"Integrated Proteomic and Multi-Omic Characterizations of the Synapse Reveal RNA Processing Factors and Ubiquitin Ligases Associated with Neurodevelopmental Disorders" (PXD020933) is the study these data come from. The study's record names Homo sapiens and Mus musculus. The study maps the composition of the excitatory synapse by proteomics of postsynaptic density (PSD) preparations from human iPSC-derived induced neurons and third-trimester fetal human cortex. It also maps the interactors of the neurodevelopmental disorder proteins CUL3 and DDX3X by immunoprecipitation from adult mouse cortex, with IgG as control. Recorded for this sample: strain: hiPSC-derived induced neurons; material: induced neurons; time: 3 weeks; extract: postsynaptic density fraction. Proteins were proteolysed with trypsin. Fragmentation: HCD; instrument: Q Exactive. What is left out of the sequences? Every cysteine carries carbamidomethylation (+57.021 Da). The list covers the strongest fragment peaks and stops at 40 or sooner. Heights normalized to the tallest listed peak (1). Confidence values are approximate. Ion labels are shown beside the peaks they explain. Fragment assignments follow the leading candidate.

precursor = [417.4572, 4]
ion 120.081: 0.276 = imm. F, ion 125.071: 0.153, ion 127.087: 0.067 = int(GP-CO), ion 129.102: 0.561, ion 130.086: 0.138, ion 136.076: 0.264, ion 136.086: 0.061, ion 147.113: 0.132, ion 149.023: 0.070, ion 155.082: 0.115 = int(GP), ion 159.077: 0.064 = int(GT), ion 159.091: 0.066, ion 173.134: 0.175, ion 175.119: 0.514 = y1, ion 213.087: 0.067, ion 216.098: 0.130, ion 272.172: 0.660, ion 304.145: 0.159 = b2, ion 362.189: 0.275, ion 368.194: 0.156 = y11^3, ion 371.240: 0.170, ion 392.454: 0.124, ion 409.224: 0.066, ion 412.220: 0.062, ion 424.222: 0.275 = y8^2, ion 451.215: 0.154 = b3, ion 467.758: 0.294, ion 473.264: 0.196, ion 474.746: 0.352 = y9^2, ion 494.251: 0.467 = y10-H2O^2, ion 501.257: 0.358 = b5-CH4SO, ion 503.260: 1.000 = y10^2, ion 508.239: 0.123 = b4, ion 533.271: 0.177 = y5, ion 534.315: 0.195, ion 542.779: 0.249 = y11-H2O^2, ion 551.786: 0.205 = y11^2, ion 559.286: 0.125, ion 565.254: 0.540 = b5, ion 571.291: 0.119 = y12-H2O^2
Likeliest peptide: RM(+15.99)FGGPGTASRPSSSR
Match confidence: almost certain, 99%
Modifications: oxidation on M2
Formula: C67H111N25O23S
Precursor error: -0.5 ppm
Matched intensity: 57%
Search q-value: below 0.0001
From protein: Vimentin (VIM, P08670)
Taxon: Homo sapiens
Neutral mass: 1665.800 Da
Order not fixed by the main ion series: R1-M2, A9-R11, P12-S15